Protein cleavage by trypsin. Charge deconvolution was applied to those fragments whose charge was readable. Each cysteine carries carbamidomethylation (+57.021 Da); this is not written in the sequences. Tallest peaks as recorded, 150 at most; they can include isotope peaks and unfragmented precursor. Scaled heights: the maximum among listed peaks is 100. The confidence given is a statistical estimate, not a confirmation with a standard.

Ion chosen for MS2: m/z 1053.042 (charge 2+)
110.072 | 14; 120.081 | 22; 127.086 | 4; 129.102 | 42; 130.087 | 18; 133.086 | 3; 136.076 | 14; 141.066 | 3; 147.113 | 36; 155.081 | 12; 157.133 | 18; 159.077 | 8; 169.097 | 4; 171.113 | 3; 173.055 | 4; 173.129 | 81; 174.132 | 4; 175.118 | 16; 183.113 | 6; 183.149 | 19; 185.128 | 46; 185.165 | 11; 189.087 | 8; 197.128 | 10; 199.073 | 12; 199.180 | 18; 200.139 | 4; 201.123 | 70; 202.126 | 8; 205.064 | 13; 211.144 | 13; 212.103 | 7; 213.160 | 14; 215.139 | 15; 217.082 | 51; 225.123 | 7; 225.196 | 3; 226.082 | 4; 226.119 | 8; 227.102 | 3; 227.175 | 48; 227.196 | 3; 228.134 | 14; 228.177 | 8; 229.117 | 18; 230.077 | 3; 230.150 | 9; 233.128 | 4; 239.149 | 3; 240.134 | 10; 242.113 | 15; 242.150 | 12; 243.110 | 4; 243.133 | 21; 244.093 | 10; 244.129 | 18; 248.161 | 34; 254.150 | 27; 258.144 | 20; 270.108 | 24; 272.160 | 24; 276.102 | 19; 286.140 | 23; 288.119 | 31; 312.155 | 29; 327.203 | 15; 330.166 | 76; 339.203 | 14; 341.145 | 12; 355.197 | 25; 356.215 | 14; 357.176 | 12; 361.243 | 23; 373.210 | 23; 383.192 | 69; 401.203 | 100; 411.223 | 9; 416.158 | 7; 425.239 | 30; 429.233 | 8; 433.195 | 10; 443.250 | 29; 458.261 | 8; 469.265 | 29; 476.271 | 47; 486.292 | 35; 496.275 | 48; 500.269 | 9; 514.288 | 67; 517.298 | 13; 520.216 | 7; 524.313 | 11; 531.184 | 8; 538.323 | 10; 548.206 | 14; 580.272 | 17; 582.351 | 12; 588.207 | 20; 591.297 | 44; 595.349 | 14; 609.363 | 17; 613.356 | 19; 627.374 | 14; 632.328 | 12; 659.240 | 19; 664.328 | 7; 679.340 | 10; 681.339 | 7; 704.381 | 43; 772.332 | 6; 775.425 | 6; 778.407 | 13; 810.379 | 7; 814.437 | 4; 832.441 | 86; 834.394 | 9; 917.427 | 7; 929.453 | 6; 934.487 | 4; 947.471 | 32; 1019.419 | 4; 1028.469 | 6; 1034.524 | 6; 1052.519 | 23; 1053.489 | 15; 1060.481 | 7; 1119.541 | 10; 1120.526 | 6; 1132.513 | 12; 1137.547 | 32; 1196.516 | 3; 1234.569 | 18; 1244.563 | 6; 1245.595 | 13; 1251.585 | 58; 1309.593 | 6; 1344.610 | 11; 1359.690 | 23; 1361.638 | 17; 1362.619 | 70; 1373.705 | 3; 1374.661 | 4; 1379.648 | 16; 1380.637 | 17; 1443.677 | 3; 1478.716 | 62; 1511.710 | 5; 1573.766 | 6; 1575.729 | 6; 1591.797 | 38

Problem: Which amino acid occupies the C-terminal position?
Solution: Lysine, K.

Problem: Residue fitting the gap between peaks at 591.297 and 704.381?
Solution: Peak-to-peak difference 113.084; matches leucine or isoleucine (L/I), residue mass 113.084.

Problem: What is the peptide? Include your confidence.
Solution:
* LASEILVQNW[Trp->Kynurenin]DGALDDLTK: 0.90

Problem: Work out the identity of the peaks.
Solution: 129.10 -> y1-H2O+ | 130.09 -> y1-NH3+ | 141.07 -> internal AS-H2O | 147.11 -> y1+ | 157.13 -> a2+ | 159.08 -> internal AS | 173.06 -> internal DG | 185.13 -> b2+ | 185.17 -> internal LV-CO | 189.09 -> internal SE-CO | 197.13 -> internal LT-H2O | 199.07 -> internal SE-H2O | 199.18 -> internal IL-CO | 200.14 -> internal VQ-CO | 201.12 -> internal LD-CO | 202.13 -> internal LD-CO iso1 | 213.16 -> internal LV | 215.14 -> internal LT | 217.08 -> internal SE | 225.12 -> internal EI-H2O | 227.18 -> internal IL | 228.13 -> internal VQ | 228.18 -> internal IL iso1 | 229.12 -> internal LD | 230.15 -> y2-H2O+ | 242.15 -> internal GAL | 243.11 -> internal QN | 243.13 -> internal EI | 244.09 -> internal DGA | 248.16 -> y2+ | 254.15 -> b3-H2O+ | 270.11 -> internal ASE-H2O | 272.16 -> b3+ | 288.12 -> internal ASE | 312.16 -> internal SEI-H2O | 330.17 -> internal SEI | 356.22 -> internal EIL | 357.18 -> internal DGAL | 361.24 -> y3+ | 373.21 -> a4+ | 383.19 -> b4-H2O+ | 401.20 -> b4+ | 443.25 -> internal SEIL | 458.26 -> y4-H2O+ | 476.27 -> y4+ | 486.29 -> a5+ | 496.28 -> b5-H2O+ | 514.29 -> b5+ | 548.21 -> internal QNW[Trp->Kynurenin]D | 591.30 -> y5+ | 609.36 -> b6-H2O+ | 627.37 -> b6+ | 704.38 -> y6+ | 775.43 -> y7+ | 814.44 -> y8-H2O+ | 832.44 -> y8+ | 929.45 -> y9-H2O+ | 947.47 -> y9+ | 1119.54 -> y10-H2O+ | 1120.53 -> y10-NH3+ | 1137.55 -> y10+ | 1234.57 -> y11-NH3+ | 1251.59 -> y11+ | 1361.64 -> y12-H2O+ | 1362.62 -> y12-NH3+ | 1379.65 -> y12+ | 1380.64 -> y12+ iso1 | 1478.72 -> y13+ | 1591.80 -> y14+

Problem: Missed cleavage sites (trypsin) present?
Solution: No missed cleavages.

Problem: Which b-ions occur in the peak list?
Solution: b2, b3, b4, b5 and b6.

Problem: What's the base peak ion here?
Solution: Assignment for m/z 401.203: b4+, i.e. the first 4 residues (LASE), charge 1+.